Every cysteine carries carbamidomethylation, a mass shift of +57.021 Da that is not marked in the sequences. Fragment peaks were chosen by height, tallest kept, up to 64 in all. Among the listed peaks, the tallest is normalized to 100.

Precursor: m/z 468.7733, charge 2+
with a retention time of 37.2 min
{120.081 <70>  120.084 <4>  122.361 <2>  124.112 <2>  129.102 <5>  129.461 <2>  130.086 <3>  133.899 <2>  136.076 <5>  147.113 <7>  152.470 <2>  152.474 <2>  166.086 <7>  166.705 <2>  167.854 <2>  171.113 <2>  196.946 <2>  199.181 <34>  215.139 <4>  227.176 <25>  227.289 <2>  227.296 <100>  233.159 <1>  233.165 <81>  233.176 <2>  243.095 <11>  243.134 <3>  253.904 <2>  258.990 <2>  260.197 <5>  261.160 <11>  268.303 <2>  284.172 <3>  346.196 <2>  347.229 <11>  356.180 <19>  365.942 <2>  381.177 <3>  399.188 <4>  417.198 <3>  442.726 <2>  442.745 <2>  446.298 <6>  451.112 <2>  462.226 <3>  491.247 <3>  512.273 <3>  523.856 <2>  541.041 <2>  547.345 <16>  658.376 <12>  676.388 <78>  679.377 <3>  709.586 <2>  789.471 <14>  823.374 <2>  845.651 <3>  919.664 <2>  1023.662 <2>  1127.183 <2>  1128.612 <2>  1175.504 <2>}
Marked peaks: y1 +K 147.11, y2 +L 260.20, y3 +S 347.23, y4 +V 446.30, y5 +T 547.35, y6 +E 676.39, y7 +I 789.47, b2 +FI 261.16, b4 +ET 491.25, y1-H2O 129.10, y1-NH3 130.09, y4-NH3²⁺ 215.14, y6-H2O 658.38, a2 233.17, int(IE) 243.13, int(ETVS) 417.20, immonium F 120.08
Call: FIETVSLK, 99%
Mass error: -0.8 ppm
Explained intensity: 53%
Backbone bonds with an ion: 7 of 7
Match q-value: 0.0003
Taxon: Homo sapiens
Observed mass: 935.532 Da

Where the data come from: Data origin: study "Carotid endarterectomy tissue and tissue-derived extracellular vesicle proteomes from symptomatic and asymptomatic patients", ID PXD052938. Species of origin: Homo sapiens. Proteolysis was carried out with trypsin. Acquired on Orbitrap Exploris 480 with HCD.